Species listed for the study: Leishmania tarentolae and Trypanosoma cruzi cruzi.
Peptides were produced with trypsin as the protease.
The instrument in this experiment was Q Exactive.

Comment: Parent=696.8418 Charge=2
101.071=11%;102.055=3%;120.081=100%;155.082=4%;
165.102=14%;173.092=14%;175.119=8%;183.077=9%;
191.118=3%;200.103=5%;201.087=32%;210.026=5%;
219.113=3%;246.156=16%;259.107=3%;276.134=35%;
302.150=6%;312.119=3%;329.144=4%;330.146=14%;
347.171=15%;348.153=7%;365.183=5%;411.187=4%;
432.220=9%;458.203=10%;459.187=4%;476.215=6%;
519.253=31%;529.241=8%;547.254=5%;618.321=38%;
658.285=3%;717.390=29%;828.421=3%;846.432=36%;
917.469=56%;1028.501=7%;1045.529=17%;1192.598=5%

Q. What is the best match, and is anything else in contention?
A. EAFQAEVVSGEAR
Confidence in the match: very strong, 99%

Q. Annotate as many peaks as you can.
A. Q immonium (101.071); a1 (102.055); F immonium (120.081); a2 (173.092); y1 (175.119); b2-H2O (183.077); internal-AF-CO (191.118); internal-QA (200.103); b2 (201.087); internal-AF (219.113); y2 (246.156); internal-FQ (276.134); internal-QAE (329.144); b3-H2O (330.146); internal-AFQ (347.171); b3 (348.153); y4 (432.220); b4-H2O (458.203); b4-NH3 (459.187); b4 (476.215); y5 (519.253); b5-H2O (529.241); b5 (547.254); y6 (618.321); b6-H2O (658.285); y7 (717.390); y8-H2O (828.421); y8 (846.432); y9 (917.469); y10-NH3 (1028.501); y10 (1045.529); y11 (1192.598)

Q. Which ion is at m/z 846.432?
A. At m/z 846.432 the ion is y8, which denotes the last 8 residues (EVVSGEAR), charge 1+.

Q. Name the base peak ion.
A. The peak at m/z 120.081 is assigned to F immonium, which represents the immonium ion of phenylalanine.

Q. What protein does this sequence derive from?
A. Uncharacterized protein (LtaPh_3662100, A0A640KXH3, Leishmania tarentolae), residues 298 to 310.